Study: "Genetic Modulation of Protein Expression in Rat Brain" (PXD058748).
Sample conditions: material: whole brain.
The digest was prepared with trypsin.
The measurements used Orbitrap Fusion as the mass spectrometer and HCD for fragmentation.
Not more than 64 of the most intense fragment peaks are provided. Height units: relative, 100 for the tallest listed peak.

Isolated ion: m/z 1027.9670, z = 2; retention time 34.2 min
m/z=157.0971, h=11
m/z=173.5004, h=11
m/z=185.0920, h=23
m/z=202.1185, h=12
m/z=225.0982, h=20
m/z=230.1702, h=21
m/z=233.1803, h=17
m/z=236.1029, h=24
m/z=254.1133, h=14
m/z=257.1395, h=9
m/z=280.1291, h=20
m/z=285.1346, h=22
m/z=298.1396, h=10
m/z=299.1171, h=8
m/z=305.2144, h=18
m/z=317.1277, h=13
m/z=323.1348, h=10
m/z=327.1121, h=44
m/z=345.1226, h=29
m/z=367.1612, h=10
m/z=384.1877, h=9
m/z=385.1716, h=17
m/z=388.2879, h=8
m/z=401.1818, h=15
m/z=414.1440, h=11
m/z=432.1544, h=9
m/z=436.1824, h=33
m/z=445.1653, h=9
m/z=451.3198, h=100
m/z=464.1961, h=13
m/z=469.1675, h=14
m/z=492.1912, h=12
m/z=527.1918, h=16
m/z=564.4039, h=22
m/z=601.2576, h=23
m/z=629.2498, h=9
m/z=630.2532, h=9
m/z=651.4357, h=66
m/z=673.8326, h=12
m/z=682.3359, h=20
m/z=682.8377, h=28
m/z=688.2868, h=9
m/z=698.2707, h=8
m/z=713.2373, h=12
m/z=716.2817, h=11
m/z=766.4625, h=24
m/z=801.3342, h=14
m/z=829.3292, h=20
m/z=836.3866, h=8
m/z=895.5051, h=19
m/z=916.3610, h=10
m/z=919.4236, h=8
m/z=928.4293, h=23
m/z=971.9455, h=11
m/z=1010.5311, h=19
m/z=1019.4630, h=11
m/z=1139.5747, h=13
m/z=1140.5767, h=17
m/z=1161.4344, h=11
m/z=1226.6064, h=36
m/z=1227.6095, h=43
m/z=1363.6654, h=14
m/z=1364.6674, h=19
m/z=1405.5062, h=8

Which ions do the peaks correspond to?
451.32 y(1) +K[+304.2071] | 564.40 y(2) +L | 651.44 y(3) +S | 766.46 y(4) +D | 895.51 y(5) +E | 1010.53 y(6) +D | 1139.57 y(7) +E | 1226.61 y(8) +S | 1363.67 y(9) +H | 682.34 y(9)++ | 298.14 b(3) +[+42.0106]-ASP | 385.17 b(4) +S | 829.33 b(7) +C[+57.0215]FH | 916.36 b(8) +S | 919.42 y(13)-NH3++ | 280.13 b(3)-H2O | 367.16 b(4)-H2O | 527.19 b(5)-H2O | 801.33 a(7) | 1019.46 precursor-NH3++ | 327.11 internal PSC[+57.0215]-H2O | 345.12 internal PSC[+57.0215] | 432.15 internal SPSC[+57.0215] | 445.17 internal C[+57.0215]FH | 469.17 internal HSED | 492.19 internal PSC[+57.0215]F | 629.25 internal PSC[+57.0215]FH | 716.28 internal PSC[+57.0215]FHS | 305.21 intact tag | 682.84 y(9)++ isotope | 1140.58 y(7) isotope | 1227.61 y(8) isotope | 1364.67 y(9) isotope

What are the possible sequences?
[+42.0106]-ASPSC[+57.0215]FHSEDEDSLK[+304.2071]
Confidence: very high, 99%

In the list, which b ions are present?
b3, b4, b7 and b8.

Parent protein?
cAMP-dependent protein kinase type I-beta regulatory subunit (Prkar1b, P81377), residues 2 to 16 (shared; other genes: 1).

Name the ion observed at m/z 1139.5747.
The peak at m/z 1139.5747 comes from y(7), that is, the last 7 residues (EDEDSLK), charge 1+.

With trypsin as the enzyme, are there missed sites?
Count: 0.